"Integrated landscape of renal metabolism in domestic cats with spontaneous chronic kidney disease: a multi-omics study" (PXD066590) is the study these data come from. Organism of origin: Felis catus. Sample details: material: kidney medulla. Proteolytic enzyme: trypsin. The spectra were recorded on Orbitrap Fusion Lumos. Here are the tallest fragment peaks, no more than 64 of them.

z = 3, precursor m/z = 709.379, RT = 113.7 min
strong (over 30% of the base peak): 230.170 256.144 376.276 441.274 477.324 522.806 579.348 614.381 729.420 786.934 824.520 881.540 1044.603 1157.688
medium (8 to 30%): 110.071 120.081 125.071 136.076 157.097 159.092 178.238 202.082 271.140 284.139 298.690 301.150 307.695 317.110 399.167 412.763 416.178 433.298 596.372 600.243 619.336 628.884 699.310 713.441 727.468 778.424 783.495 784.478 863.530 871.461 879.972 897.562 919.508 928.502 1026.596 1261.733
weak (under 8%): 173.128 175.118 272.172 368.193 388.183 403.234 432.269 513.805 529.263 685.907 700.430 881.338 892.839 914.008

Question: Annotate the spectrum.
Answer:
ion	m/z
y1 +K[+229.1629]	376.28
y2 +T	477.32
y3 +H	614.38
y3^2	307.70
y4 +L	727.47
y5 +P	824.52
y5^2	412.76
y6 +G	881.54
y6^2	441.27
y7 +Y	1044.60
y7^2	522.81
y8 +L	1157.69
y8^2	579.35
y9^2 +V	628.88
y10^2 +N	685.91
y11^2 +S	729.42
y12^2 +D	786.93
y13^2 +W	879.97
y14^2 +P	928.50
y14^3	619.34
b2 +VG	157.10
b3 +N	271.14
b4 +P	368.19
y3-H2O	596.37
y3-H2O^2	298.69
y6-H2O	863.53
y6-H2O^2	432.27
y7-H2O	1026.60
y7-H2O^2	513.81
y12-NH3^2	778.42
y13-NH3^2	871.46
internal-SN	202.08
internal-PW-CO	256.14
internal-PW	284.14
internal-SNV	301.15
internal-DSN	317.11
internal-PWD	399.17
internal-DSNV	416.18
internal-PWDSN	600.24
internal-PWDSNV	699.31
immonium H	110.07
immonium Y	136.08
immonium W	159.09
cleaved tag	230.17

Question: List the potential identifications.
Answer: VGNPWDSNVLYGPLHTK[+229.1629]
Probability: 0.99